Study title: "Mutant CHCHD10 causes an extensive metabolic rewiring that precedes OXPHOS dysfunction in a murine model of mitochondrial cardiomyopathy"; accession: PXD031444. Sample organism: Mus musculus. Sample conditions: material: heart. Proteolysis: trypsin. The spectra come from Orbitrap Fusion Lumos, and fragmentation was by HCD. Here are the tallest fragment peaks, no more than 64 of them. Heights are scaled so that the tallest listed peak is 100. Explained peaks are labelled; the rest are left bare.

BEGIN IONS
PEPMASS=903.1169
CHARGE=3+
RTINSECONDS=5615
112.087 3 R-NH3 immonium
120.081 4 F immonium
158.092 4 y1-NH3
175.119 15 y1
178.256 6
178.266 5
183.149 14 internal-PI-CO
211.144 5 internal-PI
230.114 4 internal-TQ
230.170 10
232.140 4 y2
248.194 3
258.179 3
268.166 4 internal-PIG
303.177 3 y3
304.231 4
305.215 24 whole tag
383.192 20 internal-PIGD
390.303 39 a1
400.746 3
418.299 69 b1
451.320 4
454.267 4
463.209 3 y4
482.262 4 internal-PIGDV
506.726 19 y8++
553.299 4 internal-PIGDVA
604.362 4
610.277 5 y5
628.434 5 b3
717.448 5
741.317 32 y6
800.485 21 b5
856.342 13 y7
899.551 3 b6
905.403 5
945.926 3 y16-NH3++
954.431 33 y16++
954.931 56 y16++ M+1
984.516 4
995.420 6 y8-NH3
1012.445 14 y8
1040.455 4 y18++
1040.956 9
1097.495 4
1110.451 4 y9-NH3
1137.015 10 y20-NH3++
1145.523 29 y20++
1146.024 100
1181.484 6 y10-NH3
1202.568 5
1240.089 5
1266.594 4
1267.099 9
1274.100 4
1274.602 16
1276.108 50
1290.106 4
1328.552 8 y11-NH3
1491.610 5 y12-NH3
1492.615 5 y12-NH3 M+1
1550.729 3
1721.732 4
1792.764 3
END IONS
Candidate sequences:
1. [+304.2071]-LPIGDVATQYFADRDMFC[+57.0215]AGR, 0.99
Modifications: a TMTpro tag on the N-terminus and carbamidomethylation on C18
Chemical formula: C113[13C]7H184N30[15N]2O35S2
Theoretical neutral mass: 2706.3219 Da
Error: +2.6 ppm
Intensity explained: 65%
Bonds covered: 12 of 20
Protein match: T-complex protein 1 subunit eta (Cct7, P80313)
Organism: Mus musculus
Measured neutral mass: 2706.329 Da
Order not shown by the fragments: P2-I3, G4-D5, A7-D13